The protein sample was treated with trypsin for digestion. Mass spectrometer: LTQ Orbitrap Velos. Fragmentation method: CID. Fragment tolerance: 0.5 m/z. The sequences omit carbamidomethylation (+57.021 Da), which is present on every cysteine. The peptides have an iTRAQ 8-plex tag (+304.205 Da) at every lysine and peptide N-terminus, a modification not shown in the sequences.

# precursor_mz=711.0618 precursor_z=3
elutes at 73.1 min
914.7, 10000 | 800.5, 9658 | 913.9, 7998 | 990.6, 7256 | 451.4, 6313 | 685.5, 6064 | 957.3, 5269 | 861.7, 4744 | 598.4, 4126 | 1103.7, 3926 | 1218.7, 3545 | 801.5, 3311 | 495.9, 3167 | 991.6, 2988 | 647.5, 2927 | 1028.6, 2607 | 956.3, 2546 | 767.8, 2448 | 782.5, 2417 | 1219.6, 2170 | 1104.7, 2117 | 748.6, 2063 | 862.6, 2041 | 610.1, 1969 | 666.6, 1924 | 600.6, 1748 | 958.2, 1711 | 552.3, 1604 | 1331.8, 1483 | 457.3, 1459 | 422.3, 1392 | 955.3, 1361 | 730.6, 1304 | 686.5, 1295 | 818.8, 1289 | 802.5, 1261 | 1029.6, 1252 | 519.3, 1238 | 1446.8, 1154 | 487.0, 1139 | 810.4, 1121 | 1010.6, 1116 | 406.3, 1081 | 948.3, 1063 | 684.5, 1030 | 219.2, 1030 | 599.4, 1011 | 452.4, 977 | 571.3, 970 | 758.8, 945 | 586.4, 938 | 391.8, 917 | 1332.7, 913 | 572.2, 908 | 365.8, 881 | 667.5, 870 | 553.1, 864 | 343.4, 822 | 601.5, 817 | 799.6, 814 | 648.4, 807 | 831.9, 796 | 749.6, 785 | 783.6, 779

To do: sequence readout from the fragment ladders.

Precursor at m/z 711.0618 and 3+, hence neutral mass 2130.164 Da.

y-ion ladder, read starting at the C-terminus, from H2O plus a proton (19.018):
y1 451.4: +432.4 = K(+304.21)
y2 598.4: +147.0 = possibly F, or M(+15.99)
y3 685.5: +87.1 = S
y4 800.5: +115.0 = D
y6 1028.6: +228.1 = a gap that could be D + L/I, or E + V, or M + P, or N + N
Remaining mass between the last y ion and MH+: 1102.6 = residues not identified by this step

b ions, from the N-terminus, starting at a proton (1.007):
b1 406.3: +405.3 = T with the terminal +304.21
b2 519.3: +113.0 = L/I
b3 647.5: +128.2 = Q
b4 748.6: +101.1 = T
b5 861.7: +113.1 = L/I
b6 990.6: +128.9 = E
b7 1103.7: +113.1 = L/I
b8 1218.7: +115.0 = D
b9 1331.8: +113.1 = L/I
b10 1446.8: +115.0 = D
(MH+ - H2O) less the final b ion: 666.4 = residues not identified by this step

Reading, N- to C-terminus: TLQTLELDLDS{147.0}K (unresolved stretches are given as masses). L is written for L/I.

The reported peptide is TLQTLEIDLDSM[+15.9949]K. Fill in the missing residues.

M[+15.9949] accounts for the 147.0 gap (calc. 147.035).
Total: 2130.170 Da calculated, 2130.164 Da from the precursor.

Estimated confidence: secure
Matched peaks:
451.4: y1
598.4: y2
685.5: y3
343.4: y3²⁺
800.5: y4
457.3: y5²⁺
1028.6: y6
571.3: y7²⁺
406.3: b1
519.3: b2
647.5: b3
748.6: b4
861.7: b5
990.6: b6
495.9: b6²⁺
1103.7: b7
552.3: b7²⁺
1218.7: b8
610.1: b8²⁺
1331.8: b9
666.6: b9²⁺
1446.8: b10
767.8: b11²⁺
782.5: y4-H2O
1010.6: y6-H2O
730.6: b4-H2O
487.0: b6-H2O²⁺
831.9: b12-H2O²⁺
452.4: y1+i
599.4: y2+i
648.4: b3+i
686.5: y3+i
749.6: b4+i
783.6: y4-H2O+i
801.5: y4+i
862.6: b5+i
991.6: b6+i
1029.6: y6+i
1104.7: b7+i
1219.6: b8+i
1332.7: b9+i